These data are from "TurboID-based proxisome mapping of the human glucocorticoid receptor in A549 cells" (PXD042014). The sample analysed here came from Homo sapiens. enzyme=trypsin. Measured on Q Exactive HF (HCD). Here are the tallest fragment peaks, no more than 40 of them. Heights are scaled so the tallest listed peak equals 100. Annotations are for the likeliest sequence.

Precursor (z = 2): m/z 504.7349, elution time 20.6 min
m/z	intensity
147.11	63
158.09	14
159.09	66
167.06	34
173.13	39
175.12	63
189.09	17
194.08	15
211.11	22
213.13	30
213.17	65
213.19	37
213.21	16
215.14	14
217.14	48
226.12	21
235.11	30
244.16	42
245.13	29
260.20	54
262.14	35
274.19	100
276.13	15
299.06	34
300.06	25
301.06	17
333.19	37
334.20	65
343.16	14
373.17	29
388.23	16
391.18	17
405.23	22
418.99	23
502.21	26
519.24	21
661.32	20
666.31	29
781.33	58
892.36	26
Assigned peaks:
* 147.11 = y1 +K
* 262.14 = y2 +D
* 391.18 = y3 +E
* 519.24 = y4 +Q
* 666.31 = y5 +F
* 781.33 = y6 +D
* 343.16 = b3 +VQD
* 373.17 = y3-H2O
* 502.21 = y4-NH3
* 892.36 = y7-NH3
* 211.11 = b2-NH3
Sequences that fit:
#1 VQDFQEDK (99%)
Modifications: none
Molecular formula: C43H65N11O17
Share of listed intensity explained: 25%
Bonds covered: 6 of 7
Stretches of unproven order: V1-Q2